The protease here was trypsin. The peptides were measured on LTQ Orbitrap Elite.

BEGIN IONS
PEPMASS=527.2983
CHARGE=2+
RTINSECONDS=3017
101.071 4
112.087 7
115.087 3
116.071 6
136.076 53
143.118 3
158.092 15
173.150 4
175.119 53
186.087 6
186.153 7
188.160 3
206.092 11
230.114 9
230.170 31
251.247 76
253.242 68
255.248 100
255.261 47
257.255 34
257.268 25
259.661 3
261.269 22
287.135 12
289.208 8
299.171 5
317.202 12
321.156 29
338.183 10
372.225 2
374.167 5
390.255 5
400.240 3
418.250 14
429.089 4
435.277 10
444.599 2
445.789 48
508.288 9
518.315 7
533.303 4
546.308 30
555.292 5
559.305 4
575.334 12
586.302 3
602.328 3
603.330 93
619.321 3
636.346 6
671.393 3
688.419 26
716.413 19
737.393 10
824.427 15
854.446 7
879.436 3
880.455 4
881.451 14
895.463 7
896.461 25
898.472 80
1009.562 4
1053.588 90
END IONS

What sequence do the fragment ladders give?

Converting the precursor at m/z 527.2983 (2+) to neutral mass gives 1052.582 Da.

y fragments, read from the C-terminus, starting with one water and one proton (19.018):
y1 175.119: +156.101 = R
y2 338.183: +163.064 = Y
y4 508.288: +170.105 = a gap that may be A + V, or G + L/I (this step gives no order)
y5 636.346: +128.058 = Q
y6 737.393: +101.047 = T
Going from the last y ion to the whole peptide (MH+): 316.20 = S with the terminal +229.16

Reading from the N-terminal end, the b series starts at a proton (1.007):
b1 317.202: +316.195 = S with the terminal +229.16
b2 418.250: +101.048 = T
b3 546.308: +128.058 = Q
b4 603.330: +57.022 = G
b5 716.413: +113.083 = L/I
MH+ - H2O - last b ion: 319.17 = a gap that may be R + Y (this step gives no order)

Peptide: (+229.16)-STQGIYR | calculated mass: 1052.582 Da. Caveat: nothing in these steps tells L from I.

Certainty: secure
Fragment ions: 603.330 [b4+], 1053.588 [precursor+], 175.119 [y1+], 136.076 [immonium Y], 230.170 [whole tag], 546.308 [b3+], 321.156 [y2-NH3+], 688.419 [a5+], 716.413 [b5+], 158.092 [y1-NH3+], 418.250 [b2+], 317.202 [b1+], 575.334 [a4+], 287.135 [int. TQG], 338.183 [y2+], 737.393 [y6+], 508.288 [y4+], 289.208 [a1+], 518.315 [a3+], 112.087 [immonium R-NH3], 636.346 [y5+], 299.171 [int. QGI], 390.255 [a2+], 101.071 [immonium Q], 619.321 [y5-NH3+], 586.302 [b4-NH3+], 400.240 [b2-H2O+]